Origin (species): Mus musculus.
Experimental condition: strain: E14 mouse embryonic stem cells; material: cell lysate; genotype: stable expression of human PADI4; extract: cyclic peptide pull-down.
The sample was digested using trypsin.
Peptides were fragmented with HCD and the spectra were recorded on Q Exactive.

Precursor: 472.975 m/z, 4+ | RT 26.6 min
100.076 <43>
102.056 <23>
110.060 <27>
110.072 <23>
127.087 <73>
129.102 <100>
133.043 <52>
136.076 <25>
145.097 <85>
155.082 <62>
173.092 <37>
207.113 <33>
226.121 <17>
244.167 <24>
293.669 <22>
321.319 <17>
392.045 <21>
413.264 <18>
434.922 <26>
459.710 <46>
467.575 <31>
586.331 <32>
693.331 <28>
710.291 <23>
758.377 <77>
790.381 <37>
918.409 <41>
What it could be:
- ATANKENELC[Carbamidomethyl]GDGERPK (0.90)
Elemental formula: C75H125N25O30S
Calculated monoisotopic mass: 1887.8745 Da
Bond coverage: 5 of 16
Source protein: Protein NPAT (Npat, Q8BMA5)
Protein positions: 1158-1174
Organism: Mus musculus
Precursor neutral mass: 1887.871 Da
Order not fixed by the main ion series: A1-T2, A3-L9, G11-D12, G13-R15, P16-K17
Peak assignments:
y2	244.167
y5	586.331
y5++	293.669
y7	758.377
y8	918.409
y8++	459.710
b2	173.092
y1-H2O	129.102
b2-H2O	155.082
b3-H2O	226.121
a2	145.097
immonium E	102.056
immonium C(cam)	133.043